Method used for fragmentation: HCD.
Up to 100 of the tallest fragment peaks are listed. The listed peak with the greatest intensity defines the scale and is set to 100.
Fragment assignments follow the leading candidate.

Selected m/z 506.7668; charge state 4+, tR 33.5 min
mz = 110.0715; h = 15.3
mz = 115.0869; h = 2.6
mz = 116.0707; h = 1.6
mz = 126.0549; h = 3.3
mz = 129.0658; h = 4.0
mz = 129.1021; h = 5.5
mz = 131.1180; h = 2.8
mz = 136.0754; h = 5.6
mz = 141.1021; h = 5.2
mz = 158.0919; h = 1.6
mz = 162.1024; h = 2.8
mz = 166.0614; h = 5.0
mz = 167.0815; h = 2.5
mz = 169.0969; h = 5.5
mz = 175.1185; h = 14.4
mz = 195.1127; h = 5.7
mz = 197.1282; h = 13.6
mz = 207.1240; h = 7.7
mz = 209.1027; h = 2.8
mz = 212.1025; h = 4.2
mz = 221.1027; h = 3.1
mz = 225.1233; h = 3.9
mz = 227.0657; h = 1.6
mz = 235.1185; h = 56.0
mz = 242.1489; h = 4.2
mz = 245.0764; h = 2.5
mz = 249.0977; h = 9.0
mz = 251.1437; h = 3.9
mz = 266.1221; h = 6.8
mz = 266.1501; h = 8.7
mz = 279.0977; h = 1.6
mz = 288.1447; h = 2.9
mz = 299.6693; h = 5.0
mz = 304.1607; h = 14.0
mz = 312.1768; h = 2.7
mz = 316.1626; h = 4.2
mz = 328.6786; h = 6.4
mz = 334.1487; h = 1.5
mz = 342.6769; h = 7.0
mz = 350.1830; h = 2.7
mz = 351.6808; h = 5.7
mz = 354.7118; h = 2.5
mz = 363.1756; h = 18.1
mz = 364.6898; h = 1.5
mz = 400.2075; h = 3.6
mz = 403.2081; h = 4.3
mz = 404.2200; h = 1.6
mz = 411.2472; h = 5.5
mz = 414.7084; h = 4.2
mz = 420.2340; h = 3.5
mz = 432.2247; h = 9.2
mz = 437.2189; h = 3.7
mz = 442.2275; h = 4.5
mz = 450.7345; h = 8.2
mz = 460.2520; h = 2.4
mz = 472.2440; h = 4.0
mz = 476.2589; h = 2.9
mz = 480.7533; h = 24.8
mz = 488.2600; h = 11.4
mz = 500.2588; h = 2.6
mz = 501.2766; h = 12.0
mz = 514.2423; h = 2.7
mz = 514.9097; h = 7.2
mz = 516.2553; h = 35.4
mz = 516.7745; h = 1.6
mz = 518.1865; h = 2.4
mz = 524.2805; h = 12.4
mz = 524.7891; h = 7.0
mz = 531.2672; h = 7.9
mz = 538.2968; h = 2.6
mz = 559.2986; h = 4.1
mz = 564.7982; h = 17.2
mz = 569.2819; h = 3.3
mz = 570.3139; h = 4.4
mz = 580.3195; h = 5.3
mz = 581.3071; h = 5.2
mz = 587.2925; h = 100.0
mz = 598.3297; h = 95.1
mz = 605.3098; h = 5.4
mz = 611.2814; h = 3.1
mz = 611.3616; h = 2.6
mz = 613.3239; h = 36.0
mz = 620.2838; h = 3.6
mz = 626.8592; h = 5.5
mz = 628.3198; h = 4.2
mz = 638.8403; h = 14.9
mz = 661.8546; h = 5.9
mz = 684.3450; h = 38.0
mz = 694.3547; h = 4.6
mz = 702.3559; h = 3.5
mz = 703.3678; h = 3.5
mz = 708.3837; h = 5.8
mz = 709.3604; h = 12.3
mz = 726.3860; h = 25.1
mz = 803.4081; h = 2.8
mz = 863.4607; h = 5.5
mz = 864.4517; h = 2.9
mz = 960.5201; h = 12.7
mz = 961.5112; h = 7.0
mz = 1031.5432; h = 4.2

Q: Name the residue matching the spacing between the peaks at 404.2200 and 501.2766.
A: The two peaks differ by 97.0566; this matches proline (P), residue mass 97.0528.

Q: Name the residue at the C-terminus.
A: It is arginine (R).

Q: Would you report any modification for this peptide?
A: The answer is no.

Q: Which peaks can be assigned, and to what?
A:
imm(H)	110.0715
int AP-CO	141.1021
y1-NH3	158.0919
int AP	169.0969
y1	175.1185
int PP	195.1127
int PH-CO	207.1240
int HA	209.1027
int PH	235.1185
y5^2+	251.1437
int HQ	266.1221
int APP	266.1501
y6^2+	299.6693
y3-NH3	316.1626
b7-H2O^2+	342.6769
b7^2+	351.6808
int PHQ	363.1756
b8^2+	400.2075
int HAPP	403.2081
y4	404.2200
y8^2+	432.2247
y18^4+	460.2520
y9-NH3^2+	472.2440
y9^2+	480.7533
b10-H2O^2+	488.2600
int PPAPH	500.2588
y5	501.2766
b5-H2O	516.2553
int PAPHQ	531.2672
y11^2+	564.7982
y6-H2O	580.3195
b12^2+	581.3071
b6-H2O	587.2925
y6	598.3297
b6	605.3098
y12^2+	613.3239
int PPAPHQ	628.3198
y13^2+	661.8546
b7-H2O	684.3450
b7	702.3559
y7-H2O	708.3837
y7-NH3	709.3604
y7	726.3860
y8	863.4607
y10	1031.5432

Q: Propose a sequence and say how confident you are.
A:
#1 EGPLHAPPPPAPHQPPAASR, 99%